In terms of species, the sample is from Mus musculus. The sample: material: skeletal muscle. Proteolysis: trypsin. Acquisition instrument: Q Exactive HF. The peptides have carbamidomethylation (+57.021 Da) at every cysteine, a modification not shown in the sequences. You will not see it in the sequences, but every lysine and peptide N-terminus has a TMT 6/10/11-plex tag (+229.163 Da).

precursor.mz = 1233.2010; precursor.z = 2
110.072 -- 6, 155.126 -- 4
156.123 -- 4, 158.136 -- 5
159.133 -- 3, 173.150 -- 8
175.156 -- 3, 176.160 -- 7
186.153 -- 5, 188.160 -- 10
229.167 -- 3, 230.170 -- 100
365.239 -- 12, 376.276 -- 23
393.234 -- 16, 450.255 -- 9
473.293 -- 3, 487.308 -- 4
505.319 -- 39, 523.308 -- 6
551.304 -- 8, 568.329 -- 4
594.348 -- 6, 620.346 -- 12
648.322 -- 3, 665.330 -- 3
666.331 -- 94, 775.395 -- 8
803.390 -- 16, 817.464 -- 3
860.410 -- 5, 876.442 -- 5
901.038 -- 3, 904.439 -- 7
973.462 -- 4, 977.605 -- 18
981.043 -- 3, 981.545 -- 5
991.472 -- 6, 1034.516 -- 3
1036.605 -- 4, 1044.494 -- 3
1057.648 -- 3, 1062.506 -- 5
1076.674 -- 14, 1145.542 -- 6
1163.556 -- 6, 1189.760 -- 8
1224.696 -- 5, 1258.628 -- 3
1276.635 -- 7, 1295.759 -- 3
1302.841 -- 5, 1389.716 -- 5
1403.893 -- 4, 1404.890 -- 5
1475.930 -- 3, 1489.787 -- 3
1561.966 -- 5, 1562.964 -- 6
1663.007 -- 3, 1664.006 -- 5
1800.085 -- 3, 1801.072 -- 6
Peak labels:
mz,ion
376.28,y1+
505.32,y2+
620.35,y3+
977.61,y4+
1076.67,y5+
1189.76,y6+
1302.84,y7+
1403.89,y8+
1561.97,y10+
1663.01,y11+
393.23,b1+
450.26,b2+
551.30,b3+
666.33,b4+
803.39,b5+
904.44,b6+
991.47,b7+
1062.51,b8+
1163.56,b9+
1276.64,b10+
1389.72,b11+
981.04,b14++
487.31,y2-H2O+
648.32,b4-H2O+
973.46,b7-H2O+
1044.49,b8-H2O+
1145.54,b9-H2O+
1258.63,b10-H2O+
365.24,a1+
523.31,a3+
775.40,a5+
876.44,a6+
1034.52,a8+
1224.70,p-NH3++
473.29,internal KD
110.07,immonium H
230.17,intact tag
981.55,b14++ 13C
1404.89,y8+ 13C
1562.96,y10+ 13C
1664.01,y11+ 13C
Match: YGTDHTSATLIVKDEK
P(correct): 99%
Mods: only the fixed ones
Formula: C101[13C]12H184N23[15N]3O34
Precursor mass error: +3.8 ppm
Explained intensity: 83%
Cleavages seen: 15 of 15
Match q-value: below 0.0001
Source protein: Titin (Ttn, A2ASS6)
Precursor neutral mass: 2464.387 Da
Stretches of unproven order: none